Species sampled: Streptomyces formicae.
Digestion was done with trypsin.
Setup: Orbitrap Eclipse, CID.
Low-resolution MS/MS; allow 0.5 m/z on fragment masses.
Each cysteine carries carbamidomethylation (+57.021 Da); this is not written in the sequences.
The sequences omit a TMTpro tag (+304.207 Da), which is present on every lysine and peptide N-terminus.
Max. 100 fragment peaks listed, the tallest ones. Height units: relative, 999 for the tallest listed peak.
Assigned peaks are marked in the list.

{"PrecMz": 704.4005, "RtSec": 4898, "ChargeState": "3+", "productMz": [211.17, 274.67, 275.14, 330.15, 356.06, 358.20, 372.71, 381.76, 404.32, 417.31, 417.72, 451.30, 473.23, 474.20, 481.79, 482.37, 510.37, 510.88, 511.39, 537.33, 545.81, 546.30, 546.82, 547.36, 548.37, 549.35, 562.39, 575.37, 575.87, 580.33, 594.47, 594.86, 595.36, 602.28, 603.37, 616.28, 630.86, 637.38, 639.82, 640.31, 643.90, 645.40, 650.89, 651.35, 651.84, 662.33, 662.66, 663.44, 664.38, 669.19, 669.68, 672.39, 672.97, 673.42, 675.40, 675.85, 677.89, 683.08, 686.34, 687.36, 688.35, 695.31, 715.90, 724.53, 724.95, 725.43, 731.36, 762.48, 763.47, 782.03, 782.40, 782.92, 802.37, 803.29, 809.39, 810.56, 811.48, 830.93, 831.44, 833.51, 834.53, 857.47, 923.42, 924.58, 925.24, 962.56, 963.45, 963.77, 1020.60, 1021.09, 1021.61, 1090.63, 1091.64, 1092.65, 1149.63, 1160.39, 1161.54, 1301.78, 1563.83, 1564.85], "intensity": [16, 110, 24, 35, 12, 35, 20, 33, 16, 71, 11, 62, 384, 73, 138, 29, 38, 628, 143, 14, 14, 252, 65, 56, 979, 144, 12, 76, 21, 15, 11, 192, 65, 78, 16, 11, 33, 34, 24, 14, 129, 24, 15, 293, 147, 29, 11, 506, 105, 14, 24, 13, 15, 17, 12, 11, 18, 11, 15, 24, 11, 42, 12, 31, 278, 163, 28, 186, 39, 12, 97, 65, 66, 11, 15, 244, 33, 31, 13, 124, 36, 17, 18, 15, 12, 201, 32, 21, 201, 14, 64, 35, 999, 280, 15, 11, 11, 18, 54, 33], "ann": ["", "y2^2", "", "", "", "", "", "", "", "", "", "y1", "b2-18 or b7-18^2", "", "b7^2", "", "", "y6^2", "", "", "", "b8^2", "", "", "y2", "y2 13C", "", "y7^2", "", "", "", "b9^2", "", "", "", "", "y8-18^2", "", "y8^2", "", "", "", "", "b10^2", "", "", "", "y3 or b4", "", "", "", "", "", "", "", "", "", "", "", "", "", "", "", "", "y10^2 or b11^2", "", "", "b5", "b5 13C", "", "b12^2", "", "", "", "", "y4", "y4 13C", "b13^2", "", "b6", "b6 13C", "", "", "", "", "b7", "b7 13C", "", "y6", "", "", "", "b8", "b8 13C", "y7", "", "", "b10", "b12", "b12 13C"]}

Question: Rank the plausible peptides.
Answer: {"VSATVAEEPLFDPK": 0.99}